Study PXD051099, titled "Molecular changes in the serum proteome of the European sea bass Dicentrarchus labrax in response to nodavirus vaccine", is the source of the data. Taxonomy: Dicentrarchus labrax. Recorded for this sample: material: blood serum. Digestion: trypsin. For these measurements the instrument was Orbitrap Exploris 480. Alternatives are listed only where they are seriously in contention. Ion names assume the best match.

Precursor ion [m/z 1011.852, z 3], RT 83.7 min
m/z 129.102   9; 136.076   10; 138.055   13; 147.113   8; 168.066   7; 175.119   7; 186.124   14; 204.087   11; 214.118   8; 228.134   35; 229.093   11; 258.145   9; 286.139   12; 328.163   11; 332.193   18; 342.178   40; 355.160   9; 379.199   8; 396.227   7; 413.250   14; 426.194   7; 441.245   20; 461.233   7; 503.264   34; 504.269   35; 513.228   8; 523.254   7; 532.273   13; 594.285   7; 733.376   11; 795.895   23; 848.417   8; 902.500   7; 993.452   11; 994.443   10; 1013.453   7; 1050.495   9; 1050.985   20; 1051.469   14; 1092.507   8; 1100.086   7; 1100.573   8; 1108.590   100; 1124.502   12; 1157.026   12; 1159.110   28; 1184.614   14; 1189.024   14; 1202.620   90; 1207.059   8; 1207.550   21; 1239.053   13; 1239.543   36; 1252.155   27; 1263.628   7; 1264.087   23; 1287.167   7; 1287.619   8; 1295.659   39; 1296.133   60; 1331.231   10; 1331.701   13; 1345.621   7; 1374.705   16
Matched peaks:
  175.119 y1 +R
  1202.620 y11
  1108.590 y21 2+
  1159.110 y22 2+ +T
  1252.155 y24 2+ +VS
  1295.659 y25 2+ +S
  1374.705 y27 2+ +SA
  286.139 b3 +DGI
  1100.086 y21-NH3 2+
  1287.167 y25-NH3 2+
  355.160 b4-H2O
  426.194 b5-H2O
  513.228 b6-H2O
  258.145 a3
Rank 1: DGISASVSTPSTGFLGLQLNGRVPSQMSAR (possible)
Observed mass: 3032.534 Da
Looks chimeric with: LNNVLTEM[+15.9949]GMTDMFGDRADLSGIAEGQK (3+), giving y1 147.113, b2 228.134, y3 332.193, b3 342.178, b4 441.245, y4 461.233, y5 532.273